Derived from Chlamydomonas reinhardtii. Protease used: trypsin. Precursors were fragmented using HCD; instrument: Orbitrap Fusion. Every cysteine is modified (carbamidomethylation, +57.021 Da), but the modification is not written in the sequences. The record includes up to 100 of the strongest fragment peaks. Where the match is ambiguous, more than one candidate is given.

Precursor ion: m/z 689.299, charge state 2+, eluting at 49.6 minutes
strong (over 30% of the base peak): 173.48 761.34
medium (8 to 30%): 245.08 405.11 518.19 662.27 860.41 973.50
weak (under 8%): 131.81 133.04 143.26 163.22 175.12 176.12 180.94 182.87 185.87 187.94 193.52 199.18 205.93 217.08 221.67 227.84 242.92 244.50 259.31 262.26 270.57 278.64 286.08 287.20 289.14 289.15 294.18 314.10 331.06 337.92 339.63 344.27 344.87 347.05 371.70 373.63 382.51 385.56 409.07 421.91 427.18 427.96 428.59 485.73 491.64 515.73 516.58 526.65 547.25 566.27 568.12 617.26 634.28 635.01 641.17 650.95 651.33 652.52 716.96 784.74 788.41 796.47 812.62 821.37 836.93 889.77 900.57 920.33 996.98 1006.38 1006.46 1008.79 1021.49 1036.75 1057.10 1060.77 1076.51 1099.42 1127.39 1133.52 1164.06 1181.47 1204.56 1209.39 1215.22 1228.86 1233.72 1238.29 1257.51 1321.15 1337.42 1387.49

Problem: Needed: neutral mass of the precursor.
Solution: It comes to 1376.583 Da, via (m/z − 1.00728) × 2.

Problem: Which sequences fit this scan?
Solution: DECLVVDEQDR
Confidence: 99%

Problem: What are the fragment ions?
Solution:
175.12,y1
547.25,y4
662.27,y5
761.34,y6
860.41,y7
973.50,y8
1133.52,y9
245.08,b2
405.11,b3
518.19,b4
617.26,b5
217.08,a2
133.04,Imm-C(cam)